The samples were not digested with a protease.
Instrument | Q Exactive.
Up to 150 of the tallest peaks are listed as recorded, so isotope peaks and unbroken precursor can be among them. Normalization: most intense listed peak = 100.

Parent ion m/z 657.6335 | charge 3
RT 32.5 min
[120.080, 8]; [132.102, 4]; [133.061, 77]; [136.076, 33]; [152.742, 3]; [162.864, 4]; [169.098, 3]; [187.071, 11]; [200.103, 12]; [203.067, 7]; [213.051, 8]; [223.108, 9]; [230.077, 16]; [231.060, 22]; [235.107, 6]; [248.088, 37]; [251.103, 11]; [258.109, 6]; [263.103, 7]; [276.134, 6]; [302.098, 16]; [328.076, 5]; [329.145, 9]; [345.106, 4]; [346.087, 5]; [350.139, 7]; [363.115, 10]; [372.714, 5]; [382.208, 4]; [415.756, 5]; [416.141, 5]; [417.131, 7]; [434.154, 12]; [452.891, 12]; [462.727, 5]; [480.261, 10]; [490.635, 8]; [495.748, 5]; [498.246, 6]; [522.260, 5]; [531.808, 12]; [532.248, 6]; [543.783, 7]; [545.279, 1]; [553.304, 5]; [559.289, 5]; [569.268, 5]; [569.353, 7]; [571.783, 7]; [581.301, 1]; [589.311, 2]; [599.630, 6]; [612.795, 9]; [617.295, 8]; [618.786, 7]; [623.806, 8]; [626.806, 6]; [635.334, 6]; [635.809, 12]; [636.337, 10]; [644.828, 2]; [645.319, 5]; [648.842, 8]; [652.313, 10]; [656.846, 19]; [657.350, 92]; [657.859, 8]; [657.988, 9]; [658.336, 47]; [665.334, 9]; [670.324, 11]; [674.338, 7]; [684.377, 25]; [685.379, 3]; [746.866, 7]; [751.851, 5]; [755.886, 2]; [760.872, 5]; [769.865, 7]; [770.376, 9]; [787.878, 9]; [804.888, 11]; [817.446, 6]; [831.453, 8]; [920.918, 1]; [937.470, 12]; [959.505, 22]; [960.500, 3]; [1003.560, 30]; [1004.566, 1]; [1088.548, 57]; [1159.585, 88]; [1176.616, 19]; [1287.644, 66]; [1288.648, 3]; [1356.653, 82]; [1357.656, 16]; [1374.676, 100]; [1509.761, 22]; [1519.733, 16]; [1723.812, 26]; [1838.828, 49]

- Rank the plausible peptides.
  NKRAVDFQEAQSYADDN
Reliability: almost certain
Competing matches: none

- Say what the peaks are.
  imm(F): 120.080
y1: 133.061
imm(Y): 136.076
AD internal: 187.071
AQ internal: 200.103
SY-CO internal: 223.108
y2-H2O: 230.077
y2-NH3: 231.060
YA internal: 235.107
y2: 248.088
SY internal: 251.103
QE internal: 258.109
DF internal: 263.103
FQ internal: 276.134
ADD internal: 302.098
QEA internal: 329.145
y3-H2O: 345.106
y3-NH3: 346.087
y3: 363.115
y4-H2O: 416.141
y4: 434.154
b8++: 480.261
b5: 569.353
b10-NH3++: 571.783
b11-NH3++: 635.809
b6: 684.377
b6 M+1: 685.379
b14++: 804.888
b7: 831.453
b8: 959.505
b8 M+1: 960.500
b9: 1088.548
b10: 1159.585
b11: 1287.644
b11 M+1: 1288.648
b12: 1374.676
b13-H2O: 1519.733
b15: 1723.812
b16: 1838.828

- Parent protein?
  Ras-related protein Rab-5A (RAB5A, P20339), residues 139 to 155.

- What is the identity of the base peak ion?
  The signal at m/z 1374.676 is annotated b12: the first 12 residues (NKRAVDFQEAQS), charge 1+.

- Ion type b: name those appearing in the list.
  b5, b6, b7, b8, b9, b10, b11, b12, b14, b15 and b16.

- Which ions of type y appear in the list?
  y1, y2, y3 and y4.